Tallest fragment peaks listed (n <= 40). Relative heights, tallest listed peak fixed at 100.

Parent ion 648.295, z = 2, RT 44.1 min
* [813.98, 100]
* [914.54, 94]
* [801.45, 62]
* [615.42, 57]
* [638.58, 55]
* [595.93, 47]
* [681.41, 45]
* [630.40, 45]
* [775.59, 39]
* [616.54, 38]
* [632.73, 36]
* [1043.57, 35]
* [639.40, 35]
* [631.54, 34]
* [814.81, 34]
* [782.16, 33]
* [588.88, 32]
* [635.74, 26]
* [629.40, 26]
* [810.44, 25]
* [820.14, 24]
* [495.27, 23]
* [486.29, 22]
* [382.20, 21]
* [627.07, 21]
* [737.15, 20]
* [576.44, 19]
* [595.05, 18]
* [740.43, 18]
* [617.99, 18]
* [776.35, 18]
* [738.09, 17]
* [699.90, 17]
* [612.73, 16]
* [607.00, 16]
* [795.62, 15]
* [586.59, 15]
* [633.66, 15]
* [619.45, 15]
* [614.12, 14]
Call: DKLEEWIEM[+15.9949]S
Estimated confidence: 99%
Modified residues: oxidation on M9
Formula: C56H86N12O21S
Matched intensity: 34%
Bond coverage: 6 of 9
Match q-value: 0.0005
Protein: General stress protein 13 (yugI, P80870)
Position in protein: 113-122
Species: Bacillus subtilis
Precursor neutral mass: 1294.575 Da
Residues whose order the peaks leave open: D1-E4
Annotated peaks: b7 914.54, b6 801.45, b5 615.42, b9 2+ 595.93, y5 681.41, b8 1043.57, y6 810.44, y4 495.27, b4 486.29, y3 382.20

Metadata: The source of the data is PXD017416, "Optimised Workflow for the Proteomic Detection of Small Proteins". Source organism: Bacillus subtilis subsp. subtilis str. 168. Conditions of this sample: strain: 168 trp+; material: cells (intracellular proteins); extract: Lys-C digest; method: LTQ Orbitrap Elite, CID. Fragmentation: CID. Fragments were measured at unit resolution, so match them within 0.5 m/z.